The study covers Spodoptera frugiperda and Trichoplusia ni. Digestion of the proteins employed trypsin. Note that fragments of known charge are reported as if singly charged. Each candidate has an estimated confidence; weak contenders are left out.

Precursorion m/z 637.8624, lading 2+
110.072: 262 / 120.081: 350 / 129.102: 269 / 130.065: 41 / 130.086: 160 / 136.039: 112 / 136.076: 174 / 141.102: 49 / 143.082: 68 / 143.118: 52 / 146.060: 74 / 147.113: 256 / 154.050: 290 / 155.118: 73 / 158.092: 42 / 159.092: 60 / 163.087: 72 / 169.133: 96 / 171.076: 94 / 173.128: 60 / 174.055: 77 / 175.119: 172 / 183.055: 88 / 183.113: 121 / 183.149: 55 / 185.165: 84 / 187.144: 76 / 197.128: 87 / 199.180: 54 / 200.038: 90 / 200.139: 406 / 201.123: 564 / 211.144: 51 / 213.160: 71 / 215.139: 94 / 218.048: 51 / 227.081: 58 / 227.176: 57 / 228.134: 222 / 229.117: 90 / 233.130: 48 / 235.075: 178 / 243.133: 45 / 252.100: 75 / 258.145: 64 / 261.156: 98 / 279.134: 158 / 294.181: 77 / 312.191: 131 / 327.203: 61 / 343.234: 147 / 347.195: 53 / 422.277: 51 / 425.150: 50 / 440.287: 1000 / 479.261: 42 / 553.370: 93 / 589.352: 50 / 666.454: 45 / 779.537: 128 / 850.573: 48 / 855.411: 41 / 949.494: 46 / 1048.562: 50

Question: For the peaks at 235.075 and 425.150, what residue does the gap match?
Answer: Delta = 190.075; match: tryptophan (W) with oxidation to kynurenine (residue mass 190.074).

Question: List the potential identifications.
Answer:
* SM(ox)W(kyn)ALILPPVK 0.90

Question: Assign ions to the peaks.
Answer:
mz,ion
129.10,y1-H2O
130.09,y1-NH3
147.11,y1
159.09,imm. W
171.08,b2-CH4SO
235.08,b2
294.18,internal PPV
343.23,y3
422.28,y4-H2O
425.15,b3
440.29,y4
553.37,y5
666.45,y6
779.54,y7
850.57,y8

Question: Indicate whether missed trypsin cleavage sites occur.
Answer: Zero missed sites.